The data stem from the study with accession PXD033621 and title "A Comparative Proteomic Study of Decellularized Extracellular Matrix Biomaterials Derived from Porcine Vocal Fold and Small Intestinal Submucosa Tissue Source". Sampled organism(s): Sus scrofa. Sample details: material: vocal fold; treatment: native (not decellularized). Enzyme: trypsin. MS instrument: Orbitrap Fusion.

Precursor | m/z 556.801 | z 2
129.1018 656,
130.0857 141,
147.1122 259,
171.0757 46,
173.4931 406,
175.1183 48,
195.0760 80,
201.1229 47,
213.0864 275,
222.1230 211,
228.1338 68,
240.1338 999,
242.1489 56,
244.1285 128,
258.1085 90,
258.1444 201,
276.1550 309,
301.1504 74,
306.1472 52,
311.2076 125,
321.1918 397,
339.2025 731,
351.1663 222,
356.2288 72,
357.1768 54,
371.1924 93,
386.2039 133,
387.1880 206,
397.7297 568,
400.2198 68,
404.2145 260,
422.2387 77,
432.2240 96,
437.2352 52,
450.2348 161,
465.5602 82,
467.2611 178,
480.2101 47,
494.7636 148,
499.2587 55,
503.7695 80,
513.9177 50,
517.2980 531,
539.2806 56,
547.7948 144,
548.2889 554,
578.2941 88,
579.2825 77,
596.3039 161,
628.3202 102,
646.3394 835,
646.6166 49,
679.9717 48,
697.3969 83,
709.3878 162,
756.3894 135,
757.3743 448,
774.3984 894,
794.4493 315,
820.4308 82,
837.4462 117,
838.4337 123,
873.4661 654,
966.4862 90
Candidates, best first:
1) [Gln->pyro-Glu]-QKVQELQEK (high)
Modifications: cyclisation to pyroglutamate on the N-terminus | Formula: C48H81N13O17 | Bonds covered: 7 of 8 | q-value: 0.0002 | Precursor neutral mass: 1111.587 Da
Assigned peaks:
  147.11 y1
  276.16 y2
  404.21 y3
  517.30 y4
  646.34 y5
  774.40 y6
  873.47 y7
  437.24 y7^2
  240.13 b2
  339.20 b3
  467.26 b4
  596.30 b5
  709.39 b6
  837.45 b7
  966.49 b8
  129.10 y1-H2O
  130.09 y1-NH3
  258.14 y2-H2O
  386.20 y3-H2O
  387.19 y3-NH3
  756.39 y6-H2O
  757.37 y6-NH3
  222.12 b2-H2O
  321.19 b3-H2O
  450.23 b4-NH3
  578.29 b5-H2O
  579.28 b5-NH3
  311.21 a3
  547.79 prec-H2O^2
  548.29 prec-NH3^2
  228.13 int(VQ)
  242.15 int(LQ)
  258.11 int(QE)
  356.23 int(KVQ)
  357.18 int(VQE)
  371.19 int(QEL)